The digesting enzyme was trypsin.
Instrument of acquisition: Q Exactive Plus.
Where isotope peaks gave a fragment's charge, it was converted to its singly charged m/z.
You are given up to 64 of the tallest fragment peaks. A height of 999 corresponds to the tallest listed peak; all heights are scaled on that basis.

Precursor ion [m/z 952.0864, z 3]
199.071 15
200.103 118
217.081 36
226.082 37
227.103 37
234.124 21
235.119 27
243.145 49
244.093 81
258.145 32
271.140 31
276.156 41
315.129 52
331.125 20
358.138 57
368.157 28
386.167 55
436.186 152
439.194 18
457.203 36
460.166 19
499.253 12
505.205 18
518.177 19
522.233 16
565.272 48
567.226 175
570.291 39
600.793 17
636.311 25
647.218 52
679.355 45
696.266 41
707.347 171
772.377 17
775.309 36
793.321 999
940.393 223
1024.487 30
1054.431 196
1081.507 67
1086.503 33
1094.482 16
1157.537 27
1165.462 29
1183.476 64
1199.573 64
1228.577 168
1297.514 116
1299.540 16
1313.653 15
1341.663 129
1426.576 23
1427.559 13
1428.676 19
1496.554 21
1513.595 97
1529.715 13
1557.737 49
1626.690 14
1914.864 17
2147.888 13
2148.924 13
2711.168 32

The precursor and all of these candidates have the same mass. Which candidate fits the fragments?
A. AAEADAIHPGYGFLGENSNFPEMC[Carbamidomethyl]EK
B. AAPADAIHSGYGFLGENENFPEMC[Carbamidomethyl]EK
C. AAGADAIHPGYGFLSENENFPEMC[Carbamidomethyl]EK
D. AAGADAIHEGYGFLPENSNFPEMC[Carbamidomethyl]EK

AAGADAIHPGYGFLSENENFPEMC[Carbamidomethyl]EK, listed as C. In terms of matched b and y ions, the counts are 9 for A, 13 for B, 26 for C and 15 for D.

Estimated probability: 99%
Fragment ions: 276.156: y2; 436.186: y3; 567.226: y4; 696.266: y5; 793.321: y6; 940.393: y7; 1054.431: y8; 1183.476: y9; 1297.514: y10; 1426.576: y11; 1513.595: y12; 1626.690: y13; 2147.888: y18; 200.103: b3; 271.140: b4; 386.167: b5; 457.203: b6; 570.291: b7; 707.347: b8; 1024.487: b11; 1081.507: b12; 1228.577: b13; 1341.663: b14; 1428.676: b15; 1557.737: b16; 1914.864: b19; 258.145: y2-H2O; 775.309: y6-H2O; 1165.462: y9-H2O; 1496.554: y12-NH3; 368.157: b5-H2O; 439.194: b6-H2O; 243.145: a4; 679.355: a8; 199.071: SE-H2O internal; 217.081: SE internal; 226.082: EN-H2O internal; 227.103: PE internal; 235.119: HP internal; 244.093: EN internal; 315.129: AGAD internal; 331.125: SEN internal; 358.138: NEN internal; 460.166: SENE internal; 505.205: NENF internal; 518.177: PEMC[Carbamidomethyl] internal; 522.233: PGYGF internal; 647.218: PEMC[Carbamidomethyl]E internal